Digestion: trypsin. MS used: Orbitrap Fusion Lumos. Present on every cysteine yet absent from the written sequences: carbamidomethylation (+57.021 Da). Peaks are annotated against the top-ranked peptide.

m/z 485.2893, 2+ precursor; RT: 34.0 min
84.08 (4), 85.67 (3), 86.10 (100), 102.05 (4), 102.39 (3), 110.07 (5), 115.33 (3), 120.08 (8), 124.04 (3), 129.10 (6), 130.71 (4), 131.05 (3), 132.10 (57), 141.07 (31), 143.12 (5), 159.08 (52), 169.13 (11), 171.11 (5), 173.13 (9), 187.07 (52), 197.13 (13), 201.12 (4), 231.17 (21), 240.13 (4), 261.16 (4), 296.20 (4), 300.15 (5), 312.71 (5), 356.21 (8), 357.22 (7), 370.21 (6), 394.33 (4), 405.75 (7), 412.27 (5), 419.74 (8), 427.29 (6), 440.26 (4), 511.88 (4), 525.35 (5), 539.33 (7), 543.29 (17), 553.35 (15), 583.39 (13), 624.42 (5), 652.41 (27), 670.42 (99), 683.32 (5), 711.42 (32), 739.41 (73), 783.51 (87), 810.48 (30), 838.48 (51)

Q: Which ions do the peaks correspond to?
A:
y1: 132.10
y2: 231.17
y4: 427.29
y5: 583.39
y6: 670.42
y7: 783.51
b2: 187.07
b3: 300.15
b5: 543.29
b7: 739.41
b7^2+: 370.21
b8: 838.48
b8^2+: 419.74
y6-H2O: 652.41
a2: 159.08
a7: 711.42
a8: 810.48
int PV-CO: 169.13
int IS-CO: 173.13
int PV: 197.13
int IS: 201.12
int PVV: 296.20
int ISR: 357.22
int SRPV: 440.26
immonium L/I: 86.10
immonium E: 102.05

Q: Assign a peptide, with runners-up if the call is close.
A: GEISRPVVL, 99%

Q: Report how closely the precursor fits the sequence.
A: Expected m/z 485.2900; deviation -1.5 ppm.

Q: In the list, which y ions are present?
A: y1, y2, y4, y5, y6 and y7.